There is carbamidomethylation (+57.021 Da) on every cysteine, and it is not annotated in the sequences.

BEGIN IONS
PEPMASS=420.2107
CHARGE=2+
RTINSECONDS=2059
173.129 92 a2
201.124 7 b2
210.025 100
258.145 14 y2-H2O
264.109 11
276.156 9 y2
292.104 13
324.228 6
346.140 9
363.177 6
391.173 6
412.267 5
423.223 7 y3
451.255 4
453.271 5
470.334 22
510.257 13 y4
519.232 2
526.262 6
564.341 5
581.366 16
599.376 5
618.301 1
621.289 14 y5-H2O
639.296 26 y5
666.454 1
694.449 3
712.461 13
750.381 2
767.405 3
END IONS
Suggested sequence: SIESFEK
Assignment confidence: 0.95
Precursor mass error: -0.5 ppm; Intensity explained: 43%; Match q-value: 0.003; Source protein: EGF-like domain-containing protein (LOC106606371, A0A1S3S0Q1); Location: 36-42; Residues the ladder does not order: S1-I2, E6-K7

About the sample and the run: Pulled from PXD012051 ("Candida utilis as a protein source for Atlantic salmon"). In terms of species, the sample is from Salmo salar. The protease here was trypsin. Tandem mass spectra were obtained on Q Exactive.